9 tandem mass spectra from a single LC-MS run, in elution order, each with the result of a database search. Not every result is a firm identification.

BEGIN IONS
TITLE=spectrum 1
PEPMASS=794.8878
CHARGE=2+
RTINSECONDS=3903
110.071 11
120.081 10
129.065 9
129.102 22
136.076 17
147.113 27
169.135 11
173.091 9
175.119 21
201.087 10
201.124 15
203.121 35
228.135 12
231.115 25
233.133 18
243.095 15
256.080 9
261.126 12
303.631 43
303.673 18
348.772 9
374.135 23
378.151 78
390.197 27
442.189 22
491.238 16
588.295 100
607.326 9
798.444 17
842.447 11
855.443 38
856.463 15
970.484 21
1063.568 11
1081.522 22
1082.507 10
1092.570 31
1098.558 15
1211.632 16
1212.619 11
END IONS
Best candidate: MVM(+15.99)IQDGPLPTGADK
Certainty: confident
Lower-ranked matches: none
Chemical formula: C67H113N17O23S2
Error: -1.6 ppm
Backbone bonds with an ion: 9 of 14
Protein match: Far upstream element-binding protein 3 (FUBP3, Q96I24)
Residues whose order the peaks leave open: M1-V2, P8-L9, P10-T11, G12-D14
Fragment assignments: 147.113 -> y1, 390.197 -> y4, 588.295 -> y6, 798.444 -> y8, 855.443 -> y9, 970.484 -> y10, 1098.558 -> y11, 1211.632 -> y12, 231.115 -> b2, 378.151 -> b3, 491.238 -> b4, 129.102 -> y1-H2O, 1081.522 -> b10-NH3, 203.121 -> a2, 129.065 -> int GA, 233.133 -> int M(+15.99)I-CO, 261.126 -> int M(+15.99)I, 442.189 -> int PTGAD

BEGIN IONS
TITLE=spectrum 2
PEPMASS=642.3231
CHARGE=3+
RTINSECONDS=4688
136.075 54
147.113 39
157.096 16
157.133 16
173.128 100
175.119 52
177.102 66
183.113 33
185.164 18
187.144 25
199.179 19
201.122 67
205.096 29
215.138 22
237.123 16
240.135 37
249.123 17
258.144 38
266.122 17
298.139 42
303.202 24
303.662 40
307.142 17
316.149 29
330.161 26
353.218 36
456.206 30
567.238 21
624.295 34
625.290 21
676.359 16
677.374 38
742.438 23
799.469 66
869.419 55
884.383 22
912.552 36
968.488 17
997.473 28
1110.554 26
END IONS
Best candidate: VTEGLTDVILYHQPDD(-18.01)K
Certainty: doubtful
Lower-ranked matches: VTEGLTDVILYHQPD(-18.01)DK (doubtful)
The doubt is over which residue is modified.
Fragment assignments (first sequence): 147.113 -> y1, 456.206 -> y4, 884.383 -> y7, 997.473 -> y8, 1110.554 -> y9, 201.122 -> b2, 330.161 -> b3, 567.238 -> y5-NH3, 183.113 -> b2-H2O, 173.128 -> a2, 298.139 -> int TDV-H2O, 316.149 -> int TDV, 136.075 -> Y immonium

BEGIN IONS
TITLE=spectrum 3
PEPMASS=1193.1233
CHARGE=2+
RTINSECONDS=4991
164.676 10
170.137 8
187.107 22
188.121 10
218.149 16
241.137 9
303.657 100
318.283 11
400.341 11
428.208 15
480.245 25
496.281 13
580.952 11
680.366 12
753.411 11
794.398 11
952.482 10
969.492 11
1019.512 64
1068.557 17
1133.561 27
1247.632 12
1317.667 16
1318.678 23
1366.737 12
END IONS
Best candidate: LIGDAAK(+58.01)NQVALNPQNTVFDAK
Certainty: doubtful
Lower-ranked matches: none
Fragment assignments: 218.149 -> y2, 480.245 -> y4, 680.366 -> y6, 794.398 -> y7, 1019.512 -> y9, 1133.561 -> y10, 1317.667 -> y12, 969.492 -> b9, 1068.557 -> b10, 1366.737 -> b13, 952.482 -> b9-NH3, 1318.678 -> y12 13C

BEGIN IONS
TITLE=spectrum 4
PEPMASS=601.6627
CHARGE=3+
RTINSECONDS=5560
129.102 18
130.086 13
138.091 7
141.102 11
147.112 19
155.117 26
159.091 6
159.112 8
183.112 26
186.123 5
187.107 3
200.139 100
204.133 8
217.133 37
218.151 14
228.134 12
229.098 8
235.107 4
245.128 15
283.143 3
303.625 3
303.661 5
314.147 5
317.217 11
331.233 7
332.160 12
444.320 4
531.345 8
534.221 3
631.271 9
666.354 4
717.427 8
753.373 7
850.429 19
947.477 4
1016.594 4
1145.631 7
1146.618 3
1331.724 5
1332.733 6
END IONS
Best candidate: NLPFSVENK(+57.02)WSLLAK
Certainty: leaning
Lower-ranked matches: none
Fragment assignments: 147.112 -> y1, 218.151 -> y2, 331.233 -> y3, 444.320 -> y4, 531.345 -> y5, 717.427 -> y6, 1016.594 -> y8, 1145.631 -> y9, 1331.724 -> y11, 228.134 -> b2, 129.102 -> y1-H2O, 130.086 -> y1-NH3, 200.139 -> a2, 159.112 -> int SV-CO, 187.107 -> int SV, 217.133 -> int PF-CO, 235.107 -> int FS, 245.128 -> int PF, 314.147 -> int PFS-H2O, 332.160 -> int PFS, 159.091 -> W immonium, 1332.733 -> y11 13C

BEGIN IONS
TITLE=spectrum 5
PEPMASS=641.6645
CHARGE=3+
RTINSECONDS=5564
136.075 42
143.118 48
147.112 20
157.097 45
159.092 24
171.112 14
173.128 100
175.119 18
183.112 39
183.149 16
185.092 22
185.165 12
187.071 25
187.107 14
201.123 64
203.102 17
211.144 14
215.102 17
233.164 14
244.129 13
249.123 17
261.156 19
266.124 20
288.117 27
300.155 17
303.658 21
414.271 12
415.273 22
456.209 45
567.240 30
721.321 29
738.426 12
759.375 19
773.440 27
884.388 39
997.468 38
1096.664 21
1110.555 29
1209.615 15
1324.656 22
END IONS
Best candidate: VTEGLVDVILYHQPDD(-18.01)K
Certainty: leaning
Lower-ranked matches: VTEGLVDVILYHQPD(-18.01)DK (doubtful)
The doubt is over which residue is modified.
Protein match: Heterogeneous nuclear ribonucleoprotein R (HNRNPR, O43390)
Fragment assignments (first sequence): 147.112 -> y1, 244.129 -> y2, 456.209 -> y4, 721.321 -> y6, 884.388 -> y7, 997.468 -> y8, 1110.555 -> y9, 1209.615 -> y10, 1324.656 -> y11, 201.123 -> b2, 567.240 -> y5-NH3, 183.112 -> b2-H2O, 173.128 -> a2, 143.118 -> int GL-CO, 171.112 -> int GL, 187.071 -> int EG, 187.107 -> int VD-CO, 215.102 -> int VD, 266.124 -> int HQ, 288.117 -> int TEG, 300.155 -> int EGL, 136.075 -> Y immonium

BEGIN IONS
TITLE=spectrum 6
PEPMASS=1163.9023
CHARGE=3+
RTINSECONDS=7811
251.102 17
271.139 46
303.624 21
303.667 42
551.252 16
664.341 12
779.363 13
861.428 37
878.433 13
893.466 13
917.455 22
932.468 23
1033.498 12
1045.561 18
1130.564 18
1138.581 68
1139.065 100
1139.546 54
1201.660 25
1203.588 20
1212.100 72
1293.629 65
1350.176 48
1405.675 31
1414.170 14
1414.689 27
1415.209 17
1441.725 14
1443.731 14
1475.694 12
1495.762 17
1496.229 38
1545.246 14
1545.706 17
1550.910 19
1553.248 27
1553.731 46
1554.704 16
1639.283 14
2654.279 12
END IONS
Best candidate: VNGIDYQ(+0.98)LYFPITQDREQLMFPFHFVDR
Certainty: fairly confident
Lower-ranked matches: none
Chemical formula: C163H233N39O45S
Error: -0.4 ppm
Backbone bonds with an ion: 11 of 27
Protein match: Small ribosomal subunit protein uS9m (MRPS9, P82933)
Residues whose order the peaks leave open: V1-G3, P11-I12, T13-D15, R16-F21, P22-R28
Fragment assignments: 917.455 -> y7, 861.428 -> y13^2, 1033.498 -> y16^2, 1138.581 -> y18^2, 1212.100 -> y19^2, 1293.629 -> y20^2, 1350.176 -> y21^2, 1414.689 -> y22^2, 1496.229 -> y23^2, 1553.731 -> y24^2, 271.139 -> b3, 1203.588 -> y19-NH3^2, 1405.675 -> y22-H2O^2, 1545.246 -> y24-NH3^2, 1139.065 -> b19-H2O^2, 1139.546 -> b19-NH3^2

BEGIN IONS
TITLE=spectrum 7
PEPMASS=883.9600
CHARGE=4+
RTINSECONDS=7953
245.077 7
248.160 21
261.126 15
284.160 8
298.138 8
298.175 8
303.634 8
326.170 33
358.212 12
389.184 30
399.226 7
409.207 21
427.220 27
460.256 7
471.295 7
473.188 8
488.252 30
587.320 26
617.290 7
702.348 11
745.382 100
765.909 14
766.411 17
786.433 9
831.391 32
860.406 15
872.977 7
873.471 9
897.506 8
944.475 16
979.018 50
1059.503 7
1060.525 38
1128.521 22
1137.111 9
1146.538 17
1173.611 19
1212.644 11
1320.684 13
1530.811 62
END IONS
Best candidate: M(+15.99)IQVVDEIDSITTLPDLTPLFISIDPERDTK as its M+2 isotope
Certainty: confident
Lower-ranked matches: none
Chemical formula: C156H256N36O54S
Backbone bonds with an ion: 18 of 30
Protein match: Protein SCO1 homolog, mitochondrial (SCO1, O75880)
Residues whose order the peaks leave open: M1-I2, I11-L14, P15-D16, L17-T18, P19-L20, S23-I24, P26-D29, T30-K31
Fragment assignments: 248.160 -> y2, 745.382 -> y6, 860.406 -> y7, 1060.525 -> y9, 1173.611 -> y10, 1320.684 -> y11, 1530.811 -> y13, 765.909 -> y13^2, 872.977 -> y15^2, 979.018 -> y17^2, 261.126 -> b2, 389.184 -> b3, 488.252 -> b4, 587.320 -> b5, 702.348 -> b6, 831.391 -> b7, 944.475 -> b8, 1059.503 -> b9, 1146.538 -> b10, 1128.521 -> b10-H2O, 460.256 -> a4, 245.077 -> int DE, 326.170 -> int LPD, 358.212 -> int PLF, 427.220 -> int TLPD, 471.295 -> int PLFI, 473.188 -> int DEID, 766.411 -> y13^2 13C, 873.471 -> y15^2 13C

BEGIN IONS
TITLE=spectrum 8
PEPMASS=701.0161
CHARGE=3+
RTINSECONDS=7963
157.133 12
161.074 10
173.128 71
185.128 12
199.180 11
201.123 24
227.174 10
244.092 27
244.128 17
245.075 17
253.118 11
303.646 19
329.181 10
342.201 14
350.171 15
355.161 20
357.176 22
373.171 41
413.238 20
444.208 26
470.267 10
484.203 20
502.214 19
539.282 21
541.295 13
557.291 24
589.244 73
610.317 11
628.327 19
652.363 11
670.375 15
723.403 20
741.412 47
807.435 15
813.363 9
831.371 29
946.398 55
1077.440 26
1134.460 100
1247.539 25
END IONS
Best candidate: SLQDIIAILGMDELSEED(-18.01)K
Certainty: fairly confident
Lower-ranked matches: none
Chemical formula: C90H149N21O34S
Error: -1.5 ppm
Backbone bonds with an ion: 15 of 18
Residues whose order the peaks leave open: S1-L2, E13-L14, D18-K19
Fragment assignments: 244.128 -> y2, 373.171 -> y3, 502.214 -> y4, 589.244 -> y5, 831.371 -> y7, 946.398 -> y8, 1077.440 -> y9, 1134.460 -> y10, 1247.539 -> y11, 201.123 -> b2, 329.181 -> b3, 444.208 -> b4, 557.291 -> b5, 670.375 -> b6, 741.412 -> b7, 355.161 -> y3-H2O, 484.203 -> y4-H2O, 813.363 -> y7-H2O, 539.282 -> b5-H2O, 652.363 -> b6-H2O, 723.403 -> b7-H2O, 173.128 -> a2, 157.133 -> int IA-CO, 185.128 -> int IA, 199.180 -> int II-CO, 227.174 -> int II, 244.092 -> int QD, 245.075 -> int DE, 342.201 -> int DII, 357.176 -> int LQD, 413.238 -> int DIIA

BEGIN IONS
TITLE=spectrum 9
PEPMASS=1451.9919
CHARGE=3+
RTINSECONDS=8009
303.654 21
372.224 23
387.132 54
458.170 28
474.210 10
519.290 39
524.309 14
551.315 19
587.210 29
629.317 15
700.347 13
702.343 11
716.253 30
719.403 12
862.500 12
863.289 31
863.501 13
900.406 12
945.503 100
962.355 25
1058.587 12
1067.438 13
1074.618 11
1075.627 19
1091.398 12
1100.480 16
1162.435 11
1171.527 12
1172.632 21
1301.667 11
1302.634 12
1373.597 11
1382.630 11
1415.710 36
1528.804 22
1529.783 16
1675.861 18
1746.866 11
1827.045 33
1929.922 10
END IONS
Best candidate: Q(+0.98)QM(+15.99)AEEMVEAAGEDERELAAEMAAAFLNENLPESIFGAPK
Certainty: doubtful
Lower-ranked matches: QQM(+15.99)AEEMVEAAGEDERELAAEMAAAFLNENLPESIFGAPK as its M+1 isotope (doubtful); QQM(+15.99)AEEMVEAAGEDER(+0.98)ELAAEMAAAFLNENLPESIFGAPK (doubtful)
Fragment assignments (first sequence): 372.224 -> y4, 519.290 -> y5, 719.403 -> y7, 945.503 -> y9, 1058.587 -> y10, 1172.632 -> y11, 1301.667 -> y12, 1415.710 -> y13, 1528.804 -> y14, 1675.861 -> y15, 387.132 -> b3-H2O, 458.170 -> b4-H2O, 587.210 -> b5-H2O, 716.253 -> b6-H2O

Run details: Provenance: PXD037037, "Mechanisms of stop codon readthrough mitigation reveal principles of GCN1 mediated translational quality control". Organisms in this study: Caenorhabditis elegans and Homo sapiens. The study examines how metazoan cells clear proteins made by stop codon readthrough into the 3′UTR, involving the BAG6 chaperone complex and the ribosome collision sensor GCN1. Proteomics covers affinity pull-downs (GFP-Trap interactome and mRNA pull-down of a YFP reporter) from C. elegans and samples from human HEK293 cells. Protein digestion was performed with trypsin. Acquisition: HCD on Q Exactive HF.